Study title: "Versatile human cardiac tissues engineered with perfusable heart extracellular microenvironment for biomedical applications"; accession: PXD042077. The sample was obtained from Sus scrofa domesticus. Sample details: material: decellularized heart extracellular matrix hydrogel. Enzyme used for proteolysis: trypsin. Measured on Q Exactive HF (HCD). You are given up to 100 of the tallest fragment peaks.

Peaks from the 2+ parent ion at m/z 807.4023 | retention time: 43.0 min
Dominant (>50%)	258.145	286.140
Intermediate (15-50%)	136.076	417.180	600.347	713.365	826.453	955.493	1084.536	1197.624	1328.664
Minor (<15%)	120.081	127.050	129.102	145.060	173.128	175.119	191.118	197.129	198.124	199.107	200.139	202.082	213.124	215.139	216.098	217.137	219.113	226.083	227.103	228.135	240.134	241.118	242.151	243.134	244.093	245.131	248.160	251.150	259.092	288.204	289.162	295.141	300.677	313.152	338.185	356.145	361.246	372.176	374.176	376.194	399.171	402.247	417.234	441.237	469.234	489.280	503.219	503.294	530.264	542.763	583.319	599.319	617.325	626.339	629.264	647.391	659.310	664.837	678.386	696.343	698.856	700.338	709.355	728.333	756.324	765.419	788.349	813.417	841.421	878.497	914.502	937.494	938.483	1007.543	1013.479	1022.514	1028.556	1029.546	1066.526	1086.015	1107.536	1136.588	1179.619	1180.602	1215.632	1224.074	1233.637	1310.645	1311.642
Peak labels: 175.119 y1; 289.162 y2; 376.194 y3; 489.280 y4; 626.339 y5; 713.365 y6; 826.453 y7; 955.493 y8; 1084.536 y9; 1197.624 y10; 599.319 y10^2; 1328.664 y11; 664.837 y11^2; 286.140 b2; 417.180 b3; 530.264 b4; 659.310 b5; 788.349 b6; 696.343 y6-17; 937.494 y8-18; 1066.526 y9-18; 1179.619 y10-18; 1180.602 y10-17; 1310.645 y11-18; 1311.642 y11-17; 399.171 b3-18; 145.060 a1; 258.145 a2; 202.082 int. SN; 215.139 int. LE-28; 217.137 int. IM-28; 243.134 int. LE; 245.131 int. IM; 251.150 int. HL; 259.092 int. EE; 338.185 int. LSH; 372.176 int. LEE; 374.176 int. MLE; 503.219 int. MLEE
Peptide matches:
1) [Carbamidomethyl]-DIMLEELSHLSNR: 0.60
2) D[Carbamidomethyl]IMLEELSHLSNR: 0.05
3) other: 0.35
The peaks do not settle the modification site.
Observed mass: 1612.790 Da